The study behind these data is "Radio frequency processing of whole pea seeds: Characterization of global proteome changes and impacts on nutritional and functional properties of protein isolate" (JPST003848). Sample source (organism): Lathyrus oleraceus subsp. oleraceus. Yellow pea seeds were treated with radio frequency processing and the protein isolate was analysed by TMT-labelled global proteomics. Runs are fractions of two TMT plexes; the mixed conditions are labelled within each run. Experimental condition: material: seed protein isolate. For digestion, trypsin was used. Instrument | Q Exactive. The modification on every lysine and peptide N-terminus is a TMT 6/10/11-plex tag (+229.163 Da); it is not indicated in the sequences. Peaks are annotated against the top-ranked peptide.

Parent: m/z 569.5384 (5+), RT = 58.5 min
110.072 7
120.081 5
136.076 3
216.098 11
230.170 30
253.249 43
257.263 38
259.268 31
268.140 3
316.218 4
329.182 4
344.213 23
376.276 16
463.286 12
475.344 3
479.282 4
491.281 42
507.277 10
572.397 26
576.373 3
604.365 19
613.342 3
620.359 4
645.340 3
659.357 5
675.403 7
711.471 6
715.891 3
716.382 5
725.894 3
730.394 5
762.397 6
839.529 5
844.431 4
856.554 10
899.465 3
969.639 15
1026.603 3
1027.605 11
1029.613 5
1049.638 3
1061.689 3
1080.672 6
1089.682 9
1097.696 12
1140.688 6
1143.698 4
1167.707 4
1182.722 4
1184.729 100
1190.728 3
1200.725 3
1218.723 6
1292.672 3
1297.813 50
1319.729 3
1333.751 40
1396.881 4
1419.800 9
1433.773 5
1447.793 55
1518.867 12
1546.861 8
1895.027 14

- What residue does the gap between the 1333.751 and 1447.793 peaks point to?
  That is a gap of 114.042, so it matches asparagine (N) (residue mass 114.043).

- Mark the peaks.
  [(376.276, "y1"), (475.344, "y2"), (572.397, "y3"), (856.554, "y5"), (969.639, "y6"), (1097.696, "y7"), (1184.729, "y8"), (1297.813, "y9"), (1396.881, "y10"), (344.213, "b1"), (491.281, "b2"), (604.365, "b3"), (675.403, "b4"), (1089.682, "b6"), (1218.723, "b7"), (1333.751, "b8"), (1447.793, "b9"), (1546.861, "b10"), (711.471, "y4-NH3"), (839.529, "y5-NH3"), (1080.672, "y7-NH3"), (1167.707, "y8-NH3"), (715.891, "b9-NH3 2+"), (316.218, "a1"), (463.286, "a2"), (576.373, "a3"), (1061.689, "a6"), (1190.728, "a7"), (1419.800, "a9"), (1518.867, "a10"), (216.098, "internal-SQ"), (329.182, "internal-ISQ"), (659.357, "internal-GKED"), (716.382, "internal-KEDN"), (120.081, "immonium F"), (230.170, "tag ion")]

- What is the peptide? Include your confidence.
  1) NFLAGKEDNVISQIQRPVK - 99%

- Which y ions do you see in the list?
  y1, y2, y3, y5, y6, y7, y8, y9 and y10.

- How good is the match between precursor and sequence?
  Computed m/z 569.5400, giving -2.9 ppm error.